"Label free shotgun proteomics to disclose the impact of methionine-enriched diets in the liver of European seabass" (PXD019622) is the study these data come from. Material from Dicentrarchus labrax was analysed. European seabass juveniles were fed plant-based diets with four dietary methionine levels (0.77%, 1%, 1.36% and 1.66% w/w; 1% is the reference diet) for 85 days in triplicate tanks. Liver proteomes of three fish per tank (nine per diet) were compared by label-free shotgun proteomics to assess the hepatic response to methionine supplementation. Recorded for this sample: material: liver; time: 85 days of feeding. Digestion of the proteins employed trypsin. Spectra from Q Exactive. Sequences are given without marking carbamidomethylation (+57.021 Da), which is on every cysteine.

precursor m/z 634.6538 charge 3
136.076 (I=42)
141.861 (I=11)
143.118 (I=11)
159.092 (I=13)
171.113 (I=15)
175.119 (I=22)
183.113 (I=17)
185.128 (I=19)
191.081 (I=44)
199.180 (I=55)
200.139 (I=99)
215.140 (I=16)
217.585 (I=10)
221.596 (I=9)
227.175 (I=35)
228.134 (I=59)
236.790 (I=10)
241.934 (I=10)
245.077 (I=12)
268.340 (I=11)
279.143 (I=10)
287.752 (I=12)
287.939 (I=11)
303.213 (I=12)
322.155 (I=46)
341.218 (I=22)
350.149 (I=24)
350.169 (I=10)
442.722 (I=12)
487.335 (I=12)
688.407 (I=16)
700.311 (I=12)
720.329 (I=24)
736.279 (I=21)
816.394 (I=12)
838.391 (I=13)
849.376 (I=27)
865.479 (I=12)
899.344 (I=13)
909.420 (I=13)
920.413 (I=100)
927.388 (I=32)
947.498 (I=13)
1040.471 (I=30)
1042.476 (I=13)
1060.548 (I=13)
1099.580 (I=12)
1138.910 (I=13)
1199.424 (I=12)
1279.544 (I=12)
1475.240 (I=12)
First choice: LLLEEDENEESNAIKR 0.90
PTMs: none; Calculated mass: 1900.9378 Da; Precursor error: +0.9 ppm; Intensity explained: 24%; Observed mass: 1900.940 Da; Residues the ladder does not order: L3-E10, S11-N12, A13-I14
Ions assigned: 175.119 [y1], 199.180 [a2], 200.139 [y3-17^2], 227.175 [b2], 303.213 [y2], 487.335 [y4], 688.407 [y6], 838.391 [y14^2]